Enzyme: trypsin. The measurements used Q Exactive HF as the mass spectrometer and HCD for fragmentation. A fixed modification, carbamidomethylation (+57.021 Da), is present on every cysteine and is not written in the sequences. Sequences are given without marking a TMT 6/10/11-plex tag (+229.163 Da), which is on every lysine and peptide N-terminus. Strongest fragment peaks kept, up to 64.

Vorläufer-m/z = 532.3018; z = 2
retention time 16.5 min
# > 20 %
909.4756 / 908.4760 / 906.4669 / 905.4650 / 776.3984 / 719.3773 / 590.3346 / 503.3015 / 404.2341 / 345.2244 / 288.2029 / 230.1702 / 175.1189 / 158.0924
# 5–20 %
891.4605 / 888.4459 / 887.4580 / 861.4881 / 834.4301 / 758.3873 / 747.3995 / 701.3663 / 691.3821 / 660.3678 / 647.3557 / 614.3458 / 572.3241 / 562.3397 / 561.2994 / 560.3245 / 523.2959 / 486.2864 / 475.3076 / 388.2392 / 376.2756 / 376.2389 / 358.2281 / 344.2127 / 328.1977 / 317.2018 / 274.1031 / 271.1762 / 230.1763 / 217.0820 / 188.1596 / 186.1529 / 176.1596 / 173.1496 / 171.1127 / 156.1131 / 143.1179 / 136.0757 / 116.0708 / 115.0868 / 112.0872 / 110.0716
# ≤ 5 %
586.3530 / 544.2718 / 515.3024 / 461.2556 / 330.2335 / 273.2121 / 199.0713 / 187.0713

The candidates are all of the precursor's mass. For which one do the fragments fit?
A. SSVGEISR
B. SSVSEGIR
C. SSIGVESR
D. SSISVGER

Option: B; peptide: SSVSEGIR. Matching the b and y ions to the spectrum gives 8 for A, 12 for B, 5 for C and 5 for D.

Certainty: 99%
Ions assigned: {"imm(R-NH3)": 112.09, "internal-GI-CO": 143.12, "y1-NH3": 158.09, "internal-GI": 171.11, "y1": 175.12, "internal-EG": 187.07, "internal-SE-H2O": 199.07, "internal-SE": 217.08, "tag ion": 230.17, "y2-NH3": 271.18, "internal-SEG": 274.10, "y2": 288.20, "b1": 317.20, "y3-NH3": 328.20, "y3": 345.22, "a2": 376.24, "b2": 404.23, "a3": 475.31, "b3": 503.30, "prec-H2O++": 523.30, "y5-NH3": 544.27, "y5": 561.30, "a4": 562.34, "b4-H2O": 572.32, "b4": 590.33, "y6": 660.37, "a5": 691.38, "b5-H2O": 701.37, "b5": 719.38, "y7": 747.40, "b6-H2O": 758.39, "b6": 776.40}